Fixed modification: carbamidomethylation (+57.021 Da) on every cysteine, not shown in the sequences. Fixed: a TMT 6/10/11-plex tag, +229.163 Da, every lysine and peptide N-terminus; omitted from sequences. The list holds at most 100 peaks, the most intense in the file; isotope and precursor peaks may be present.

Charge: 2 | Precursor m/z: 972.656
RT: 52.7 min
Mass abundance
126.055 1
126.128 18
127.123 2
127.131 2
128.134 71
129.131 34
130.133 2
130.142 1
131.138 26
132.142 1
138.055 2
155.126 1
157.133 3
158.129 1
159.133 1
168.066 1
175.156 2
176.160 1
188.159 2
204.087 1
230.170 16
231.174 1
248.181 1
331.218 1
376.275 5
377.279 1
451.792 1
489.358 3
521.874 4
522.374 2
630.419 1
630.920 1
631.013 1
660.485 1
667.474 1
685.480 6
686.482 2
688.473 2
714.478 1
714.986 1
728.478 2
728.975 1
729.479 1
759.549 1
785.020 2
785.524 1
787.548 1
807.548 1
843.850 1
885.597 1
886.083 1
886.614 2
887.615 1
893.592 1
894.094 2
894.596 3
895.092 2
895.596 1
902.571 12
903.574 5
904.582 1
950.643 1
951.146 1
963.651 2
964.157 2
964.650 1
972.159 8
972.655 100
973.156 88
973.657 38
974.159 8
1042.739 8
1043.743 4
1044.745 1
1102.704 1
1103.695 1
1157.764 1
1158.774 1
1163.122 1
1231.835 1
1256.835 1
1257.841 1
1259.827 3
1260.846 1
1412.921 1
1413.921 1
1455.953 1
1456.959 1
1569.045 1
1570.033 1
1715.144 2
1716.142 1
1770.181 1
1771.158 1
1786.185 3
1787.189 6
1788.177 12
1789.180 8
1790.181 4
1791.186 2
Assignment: TKVDKPVLK
Confidence in the match: near certain
Modified residues: only the fixed ones; Elemental formula: C79[13C]16H166N16[15N]4O21; Share of listed intensity explained: 85%; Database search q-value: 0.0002; Observed mass: 1943.297 Da; Residues whose order the peaks leave open: P6-V7
Explained peaks:
376.275  y1
489.358  y2
685.480  y4
1042.739  y5
521.874  y5(2+)
1157.764  y6
1256.835  y7
807.548  y8(2+)
331.218  b1
688.473  b2
787.548  b3
902.571  b4
451.792  b4(2+)
1259.827  b5
630.419  b5(2+)
1455.953  b7
728.478  b7(2+)
1569.045  b8
785.020  b8(2+)
667.474  y4-18
660.485  a2
759.549  a3
1231.835  a5
963.651  prec-18(2+)
972.655  prec(2+)
230.170  intact tag
126.128  tag reporter
127.123  tag reporter
127.131  tag reporter
128.134  tag reporter
129.131  tag reporter
130.133  tag reporter
130.142  tag reporter
131.138  tag reporter
132.142  tag reporter M+1
231.174  intact tag M+1
377.279  y1 M+1
522.374  y5(2+) M+1
630.920  b5(2+) M+1
686.482  y4 M+1
728.975  b7(2+) M+1
729.479  b7(2+) M+2
785.524  b8(2+) M+1
903.574  b4 M+1
904.582  b4 M+2
964.157  prec-18(2+) M+1
964.650  prec-18(2+) M+2
973.156  prec(2+) M+1
973.657  prec(2+) M+2
974.159  prec(2+) M+3
1043.743  y5 M+1
1044.745  y5 M+2
1158.774  y6 M+1
1257.841  y7 M+1
1456.959  b7 M+1

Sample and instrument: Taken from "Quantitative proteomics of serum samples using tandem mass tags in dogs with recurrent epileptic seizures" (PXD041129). Source organism: Canis lupus. Sample details: material: serum. Protein digestion was performed with trypsin. Data were collected on Q Exactive.